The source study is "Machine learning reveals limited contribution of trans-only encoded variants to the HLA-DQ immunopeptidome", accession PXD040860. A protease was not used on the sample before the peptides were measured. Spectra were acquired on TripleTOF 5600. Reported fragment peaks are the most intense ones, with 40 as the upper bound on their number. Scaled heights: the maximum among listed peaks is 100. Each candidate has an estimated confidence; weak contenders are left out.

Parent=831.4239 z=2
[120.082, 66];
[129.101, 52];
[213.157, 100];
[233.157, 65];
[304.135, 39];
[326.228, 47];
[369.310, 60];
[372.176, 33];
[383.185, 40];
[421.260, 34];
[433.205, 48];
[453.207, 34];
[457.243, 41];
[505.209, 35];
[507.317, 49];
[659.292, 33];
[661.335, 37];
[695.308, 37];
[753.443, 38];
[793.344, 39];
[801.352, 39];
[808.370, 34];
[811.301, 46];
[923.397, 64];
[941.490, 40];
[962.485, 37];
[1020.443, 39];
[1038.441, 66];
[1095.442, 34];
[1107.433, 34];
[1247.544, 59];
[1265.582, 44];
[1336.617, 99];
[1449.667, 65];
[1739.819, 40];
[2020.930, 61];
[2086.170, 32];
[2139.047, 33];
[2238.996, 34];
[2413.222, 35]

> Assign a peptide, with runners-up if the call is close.
- LVLANIDDLFDREE | 99%

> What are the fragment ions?
433.21 (y3) | 695.31 (y5) | 808.37 (y6) | 923.40 (y7) | 1038.44 (y8) | 1265.58 (y10) | 1336.62 (y11) | 1449.67 (y12) | 213.16 (b2) | 453.21 (y7-18^2+) | 1020.44 (y8-18) | 1247.54 (y10-18) | 120.08 (immonium F)

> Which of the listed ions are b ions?
b2.

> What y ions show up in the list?
y3, y5, y6, y7, y8, y10, y11 and y12.